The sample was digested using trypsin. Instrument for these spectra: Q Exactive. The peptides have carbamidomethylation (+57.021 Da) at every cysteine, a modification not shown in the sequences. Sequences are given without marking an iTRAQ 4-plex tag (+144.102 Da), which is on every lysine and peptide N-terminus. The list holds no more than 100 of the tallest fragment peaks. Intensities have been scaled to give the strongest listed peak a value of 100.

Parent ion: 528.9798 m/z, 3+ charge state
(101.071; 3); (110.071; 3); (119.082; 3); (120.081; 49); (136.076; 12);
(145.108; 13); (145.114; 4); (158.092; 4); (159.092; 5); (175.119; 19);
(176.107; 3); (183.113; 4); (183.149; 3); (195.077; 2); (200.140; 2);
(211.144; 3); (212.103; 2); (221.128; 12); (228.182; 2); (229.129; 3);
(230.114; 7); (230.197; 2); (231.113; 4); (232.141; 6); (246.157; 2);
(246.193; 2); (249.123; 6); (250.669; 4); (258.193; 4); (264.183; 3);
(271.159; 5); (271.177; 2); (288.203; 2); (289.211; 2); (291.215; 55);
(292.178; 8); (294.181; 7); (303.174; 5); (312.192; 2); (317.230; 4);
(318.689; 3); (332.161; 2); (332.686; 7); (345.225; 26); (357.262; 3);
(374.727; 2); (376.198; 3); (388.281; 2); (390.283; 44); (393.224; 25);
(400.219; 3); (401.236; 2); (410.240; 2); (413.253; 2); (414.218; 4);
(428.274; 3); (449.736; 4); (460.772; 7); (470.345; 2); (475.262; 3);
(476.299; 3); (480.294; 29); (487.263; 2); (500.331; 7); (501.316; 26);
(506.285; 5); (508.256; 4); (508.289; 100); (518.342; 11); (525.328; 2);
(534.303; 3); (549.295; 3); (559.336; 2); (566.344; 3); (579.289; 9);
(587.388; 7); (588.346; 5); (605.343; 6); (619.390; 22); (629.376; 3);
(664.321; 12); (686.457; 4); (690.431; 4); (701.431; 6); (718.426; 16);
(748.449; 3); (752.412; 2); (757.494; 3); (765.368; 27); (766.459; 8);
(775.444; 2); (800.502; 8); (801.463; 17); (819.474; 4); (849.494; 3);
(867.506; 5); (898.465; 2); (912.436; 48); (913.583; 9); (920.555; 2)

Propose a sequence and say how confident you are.
SLYPLTFTQVK
ID confidence: near certain
Other contenders: -

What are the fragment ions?
101.071 (immonium Q), 120.081 (immonium F), 136.076 (immonium Y), 145.108 (intact tag), 183.149 (internal PL-CO), 211.144 (internal PL), 212.103 (internal TQ-H2O), 221.128 (internal TF-CO), 230.114 (internal TQ), 231.113 (internal TF-H2O), 232.141 (b1), 249.123 (internal TF), 291.215 (y1), 294.181 (internal PLT-H2O), 312.192 (internal PLT), 317.230 (a2), 345.225 (b2), 374.727 (y5-H2O++), 390.283 (y2), 480.294 (a3), 500.331 (y3-H2O), 501.316 (y3-NH3), 508.289 (b3), 518.342 (y3), 605.343 (b4), 619.390 (y4), 690.431 (a5), 718.426 (b5), 748.449 (y5-H2O), 766.459 (y5), 801.463 (b6-H2O), 819.474 (b6), 849.494 (y6-H2O), 867.506 (y6)

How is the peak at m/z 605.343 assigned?
The annotation at m/z 605.343 is b4, which stands for the first 4 residues (SLYP), charge 1+.